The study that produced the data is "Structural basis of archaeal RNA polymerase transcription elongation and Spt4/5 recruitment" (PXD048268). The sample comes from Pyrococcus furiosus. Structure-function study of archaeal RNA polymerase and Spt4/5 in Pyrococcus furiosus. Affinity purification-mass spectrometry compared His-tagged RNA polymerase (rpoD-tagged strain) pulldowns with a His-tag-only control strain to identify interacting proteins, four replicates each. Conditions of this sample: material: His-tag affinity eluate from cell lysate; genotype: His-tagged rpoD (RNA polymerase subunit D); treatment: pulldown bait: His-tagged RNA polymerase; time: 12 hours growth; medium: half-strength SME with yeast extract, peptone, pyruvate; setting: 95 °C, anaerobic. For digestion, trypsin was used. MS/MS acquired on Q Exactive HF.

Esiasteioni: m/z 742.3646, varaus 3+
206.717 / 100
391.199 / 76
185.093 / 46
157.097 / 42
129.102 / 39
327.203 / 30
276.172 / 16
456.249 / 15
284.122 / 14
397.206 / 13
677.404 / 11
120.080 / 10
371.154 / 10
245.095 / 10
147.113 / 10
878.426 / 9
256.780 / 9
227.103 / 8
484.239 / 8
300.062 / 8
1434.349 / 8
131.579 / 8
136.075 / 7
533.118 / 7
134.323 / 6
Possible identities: {"SPEGIIVQFKYGEDGVDPM(ox)K": 0.90}
Modifications: oxidation on M19; Molecular formula: C99H153N23O33S; Monoisotopic mass: 2224.0722 Da; Precursor error: -0.1 ppm; Bond coverage: 5 of 19; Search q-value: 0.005; Precursor neutral mass: 2224.072 Da; Stretches of unproven order: S1-P2, E3-G4, I6-D17, P18-M19
Explained peaks: 147.113 y(1), 391.199 y(3), 185.093 b(2), 371.154 b(4), 484.239 b(5), 129.102 y(1)-H2O, 327.203 y(3)-CH4SO, 157.097 a(2), 227.103 internal PE, 245.095 internal PM(ox), 276.172 internal FK, 284.122 internal PEG, 397.206 internal PEGI, 120.080 F immonium, 136.075 Y immonium